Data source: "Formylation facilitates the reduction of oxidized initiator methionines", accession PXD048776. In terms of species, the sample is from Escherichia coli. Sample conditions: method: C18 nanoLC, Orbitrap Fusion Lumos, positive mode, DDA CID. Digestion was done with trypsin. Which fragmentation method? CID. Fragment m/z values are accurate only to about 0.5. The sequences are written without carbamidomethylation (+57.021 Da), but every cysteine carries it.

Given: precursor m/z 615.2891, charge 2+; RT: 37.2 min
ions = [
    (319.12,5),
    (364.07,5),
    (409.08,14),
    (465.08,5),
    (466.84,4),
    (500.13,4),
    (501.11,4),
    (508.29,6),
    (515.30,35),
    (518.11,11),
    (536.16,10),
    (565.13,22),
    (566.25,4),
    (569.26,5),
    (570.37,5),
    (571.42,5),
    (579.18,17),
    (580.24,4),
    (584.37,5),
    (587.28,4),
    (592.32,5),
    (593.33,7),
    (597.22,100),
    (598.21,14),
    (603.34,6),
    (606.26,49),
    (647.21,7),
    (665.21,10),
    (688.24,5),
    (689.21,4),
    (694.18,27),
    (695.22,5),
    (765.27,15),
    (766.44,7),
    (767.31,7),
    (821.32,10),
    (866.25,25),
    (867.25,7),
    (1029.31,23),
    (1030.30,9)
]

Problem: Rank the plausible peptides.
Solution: SLYTAEGVM(ox)DK
Posterior probability: 99%

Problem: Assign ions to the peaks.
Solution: b3 (364.07), y3 (409.08), b4 (465.08), y9++ (515.30), b5-H2O (518.11), b5 (536.16), y5 (565.13), y5 isotope (566.25), p-H2O++ (606.26), b6-H2O (647.21), b6 (665.21), y6 (694.18), y6 isotope (695.22), y7 (765.27), y7 isotope (766.44), b8 (821.32), y8 (866.25), y8 isotope (867.25), y9 (1029.31), y9 isotope (1030.30)

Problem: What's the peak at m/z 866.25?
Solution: It is y8 at m/z 866.25: the last 8 residues (TAEGVMDK), charge 1+.